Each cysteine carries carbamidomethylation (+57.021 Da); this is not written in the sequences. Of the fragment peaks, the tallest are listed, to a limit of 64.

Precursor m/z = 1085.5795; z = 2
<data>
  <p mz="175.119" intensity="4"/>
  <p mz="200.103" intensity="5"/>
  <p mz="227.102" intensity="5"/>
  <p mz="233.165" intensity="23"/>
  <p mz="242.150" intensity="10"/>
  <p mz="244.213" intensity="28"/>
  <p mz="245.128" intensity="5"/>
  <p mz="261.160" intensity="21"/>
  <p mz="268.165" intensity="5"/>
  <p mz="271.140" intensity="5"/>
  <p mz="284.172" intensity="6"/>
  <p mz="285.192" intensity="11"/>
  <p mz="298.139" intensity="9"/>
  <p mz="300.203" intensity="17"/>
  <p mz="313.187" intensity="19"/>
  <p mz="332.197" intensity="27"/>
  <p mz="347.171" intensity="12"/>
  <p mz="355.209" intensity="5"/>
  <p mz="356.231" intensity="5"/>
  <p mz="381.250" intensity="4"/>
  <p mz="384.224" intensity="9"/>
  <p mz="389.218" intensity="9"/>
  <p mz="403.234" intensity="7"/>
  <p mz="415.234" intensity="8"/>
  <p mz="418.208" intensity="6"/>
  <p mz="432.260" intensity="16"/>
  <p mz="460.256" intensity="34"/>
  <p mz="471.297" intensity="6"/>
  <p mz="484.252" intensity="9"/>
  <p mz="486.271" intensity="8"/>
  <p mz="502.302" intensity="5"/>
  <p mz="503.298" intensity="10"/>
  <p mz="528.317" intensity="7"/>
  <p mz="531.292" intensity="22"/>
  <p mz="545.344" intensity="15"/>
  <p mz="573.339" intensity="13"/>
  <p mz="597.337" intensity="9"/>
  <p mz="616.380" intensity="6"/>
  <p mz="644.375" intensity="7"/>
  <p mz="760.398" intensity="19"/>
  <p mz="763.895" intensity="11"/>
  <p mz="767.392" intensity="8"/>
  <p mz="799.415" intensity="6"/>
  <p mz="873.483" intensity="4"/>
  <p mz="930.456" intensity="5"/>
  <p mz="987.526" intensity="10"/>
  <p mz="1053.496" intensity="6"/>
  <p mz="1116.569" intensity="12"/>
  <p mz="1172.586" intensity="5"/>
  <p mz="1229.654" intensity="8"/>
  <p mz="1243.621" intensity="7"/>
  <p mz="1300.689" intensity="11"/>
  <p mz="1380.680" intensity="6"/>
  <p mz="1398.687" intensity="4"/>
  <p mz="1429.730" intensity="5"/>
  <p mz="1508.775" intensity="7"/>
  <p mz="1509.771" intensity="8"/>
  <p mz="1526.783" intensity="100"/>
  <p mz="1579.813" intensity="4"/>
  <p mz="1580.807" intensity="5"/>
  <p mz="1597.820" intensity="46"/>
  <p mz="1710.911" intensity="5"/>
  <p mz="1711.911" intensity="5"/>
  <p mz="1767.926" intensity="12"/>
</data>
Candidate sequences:
1. FIAAGIAPEALENIYIEAHK (99%)
PTMs: none
Formula: C101H156N24O29
Calculated mass: 2169.1470 Da
Cleavages seen: 17 of 19
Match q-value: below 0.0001
Source protein: 60S ribosomal protein L5, putative (EHI_006860, C4LU56)
Position in protein: 222-241
Precursor neutral mass: 2169.144 Da
Explained peaks:
200.103	internal AAG
227.102	internal PE
233.165	a2
242.150	internal AGI
261.160	b2
284.172	y2
298.139	internal APE
313.187	internal IAAG
332.197	b3
355.209	y3
403.234	b4
432.260	a5
460.256	b5
484.252	y4
545.344	a6
573.339	b6
597.337	y5
616.380	a7
644.375	b7
760.398	y6
763.895	y13++
799.415	y14++
873.483	y7
987.526	y8
1116.569	y9
1229.654	y10
1300.689	y11
1429.730	y12
1508.775	y13-H2O
1509.771	y13-NH3
1526.783	y13
1579.813	y14-H2O
1580.807	y14-NH3
1597.820	y14
1710.911	y15
1711.911	y15 iso1
1767.926	y16

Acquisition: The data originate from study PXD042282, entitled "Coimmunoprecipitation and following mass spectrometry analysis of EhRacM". In terms of species, the sample is from Entamoeba histolytica HM-1:IMSS. The digest was prepared with trypsin. Instrument | Orbitrap Fusion Lumos.